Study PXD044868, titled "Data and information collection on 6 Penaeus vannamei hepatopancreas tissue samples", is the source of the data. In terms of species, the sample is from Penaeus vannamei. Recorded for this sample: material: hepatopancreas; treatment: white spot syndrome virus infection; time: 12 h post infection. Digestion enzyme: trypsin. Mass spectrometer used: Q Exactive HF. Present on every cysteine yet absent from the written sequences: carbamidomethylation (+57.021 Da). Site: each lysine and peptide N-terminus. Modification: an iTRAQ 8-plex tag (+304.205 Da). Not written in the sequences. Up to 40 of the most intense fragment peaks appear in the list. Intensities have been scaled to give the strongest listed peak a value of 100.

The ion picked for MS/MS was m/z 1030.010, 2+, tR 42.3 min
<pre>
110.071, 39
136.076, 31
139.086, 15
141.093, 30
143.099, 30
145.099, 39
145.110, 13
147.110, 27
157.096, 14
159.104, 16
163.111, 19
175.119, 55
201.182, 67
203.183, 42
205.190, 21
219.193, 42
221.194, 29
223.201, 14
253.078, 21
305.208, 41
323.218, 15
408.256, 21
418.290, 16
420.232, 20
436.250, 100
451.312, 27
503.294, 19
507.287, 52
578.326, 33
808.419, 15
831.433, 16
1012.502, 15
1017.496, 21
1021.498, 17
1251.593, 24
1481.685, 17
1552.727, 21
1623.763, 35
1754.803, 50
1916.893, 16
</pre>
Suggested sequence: MAATESFGEQAENTIR [almost certain, 99%]
Modifications: only the fixed ones
Matched intensity: 39%
Bonds covered: 8 of 15
Species: Penaeus vannamei
Identified fragments: 175.119 y1, 408.256 a1, 436.250 b1, 503.294 y4, 507.287 b2, 578.326 b3, 808.419 b5, 831.433 y7, 1017.496 y9, 1021.498 prec-NH3^2, 1251.593 y11, 1481.685 y13, 1552.727 y14, 1623.763 y15